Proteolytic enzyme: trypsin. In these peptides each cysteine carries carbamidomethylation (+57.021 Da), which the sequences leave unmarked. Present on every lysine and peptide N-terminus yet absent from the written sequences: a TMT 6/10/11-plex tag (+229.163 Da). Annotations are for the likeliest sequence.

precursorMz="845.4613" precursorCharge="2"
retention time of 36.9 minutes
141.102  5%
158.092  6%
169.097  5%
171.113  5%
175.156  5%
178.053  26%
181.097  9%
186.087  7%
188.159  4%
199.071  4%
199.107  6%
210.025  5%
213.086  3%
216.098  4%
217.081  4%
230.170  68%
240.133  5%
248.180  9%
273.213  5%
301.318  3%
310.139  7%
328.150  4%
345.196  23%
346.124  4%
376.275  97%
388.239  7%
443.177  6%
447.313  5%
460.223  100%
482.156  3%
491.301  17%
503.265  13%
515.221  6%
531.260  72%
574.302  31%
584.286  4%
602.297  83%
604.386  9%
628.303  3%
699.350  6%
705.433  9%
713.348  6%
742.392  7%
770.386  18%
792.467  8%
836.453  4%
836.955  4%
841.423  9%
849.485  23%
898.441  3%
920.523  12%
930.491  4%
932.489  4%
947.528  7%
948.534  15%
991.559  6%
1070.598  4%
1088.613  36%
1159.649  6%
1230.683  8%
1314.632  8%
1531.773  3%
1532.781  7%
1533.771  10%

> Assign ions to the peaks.
141.10 -> int(AP-CO) | 169.10 -> int(AP) | 216.10 -> int(AGS) | 230.17 -> cleaved tag | 240.13 -> int(AAP) | 345.20 -> b1 | 376.28 -> y1 | 460.22 -> b2 | 491.30 -> y2 | 503.27 -> a3 | 531.26 -> b3 | 574.30 -> a4 | 584.29 -> b4-H2O | 602.30 -> b4 | 604.39 -> y3 | 699.35 -> b5 | 705.43 -> y4 | 742.39 -> a6 | 770.39 -> b6 | 792.47 -> y5 | 836.45 -> prec-H2O 2+ | 836.96 -> prec-H2O 2+ M+1 | 841.42 -> b7 | 849.49 -> y6 | 898.44 -> b8 | 920.52 -> y7 | 991.56 -> y8 | 1070.60 -> y9-H2O | 1088.61 -> y9 | 1159.65 -> y10 | 1230.68 -> y11 | 1314.63 -> b12

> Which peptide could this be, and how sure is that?
1) DDAAPAAGSTLDK - 90%

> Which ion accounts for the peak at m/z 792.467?
The peak at m/z 792.467 belongs to y5, i.e. the last 5 residues (STLDK), charge 1+.

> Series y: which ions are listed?
y1, y2, y3, y4, y5, y6, y7, y8, y9, y10 and y11.

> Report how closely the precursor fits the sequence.
The error is +5.5 ppm relative to the theoretical m/z of 845.4566.

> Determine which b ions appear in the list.
b1, b2, b3, b4, b5, b6, b7, b8 and b12.